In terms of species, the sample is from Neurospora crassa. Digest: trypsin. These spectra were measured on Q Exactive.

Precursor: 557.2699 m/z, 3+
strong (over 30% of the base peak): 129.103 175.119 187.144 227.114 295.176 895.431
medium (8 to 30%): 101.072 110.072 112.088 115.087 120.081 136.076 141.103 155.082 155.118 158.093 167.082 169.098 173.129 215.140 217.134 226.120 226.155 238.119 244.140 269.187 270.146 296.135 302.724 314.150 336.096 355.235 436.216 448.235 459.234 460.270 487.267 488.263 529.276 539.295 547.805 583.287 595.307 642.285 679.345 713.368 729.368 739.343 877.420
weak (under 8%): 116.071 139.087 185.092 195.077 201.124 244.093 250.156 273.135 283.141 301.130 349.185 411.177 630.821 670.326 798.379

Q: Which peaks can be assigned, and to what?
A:
y1	175.12
y3	349.19
y4	436.22
y5	583.29
y8	798.38
y9	895.43
b2	215.14
y1-NH3	158.09
y2-H2O	244.14
y5-H2O 2+	283.14
y9-H2O	877.42
y12-H3PO4 2+	595.31
y13-H3PO4 2+	630.82
y14-H3PO4 2+	679.35
b15-H2O 2+	739.34
a2	187.14
internal PA-CO	141.10
internal PG	155.08
internal PA	169.10
internal PGA	226.12
internal PK	226.16
internal PAS(+79.97)	336.10
Imm-R-NH3	112.09
Imm-F	120.08

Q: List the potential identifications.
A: TLPAS(+79.97)PKPGASFSSSR
Reliability: 99%

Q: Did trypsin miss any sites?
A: No missed cleavages.

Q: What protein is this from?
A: Uncharacterized protein (NCU04732, Q7S6H3), residues 483 to 498.

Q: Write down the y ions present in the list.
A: y1, y3, y4, y5, y8 and y9.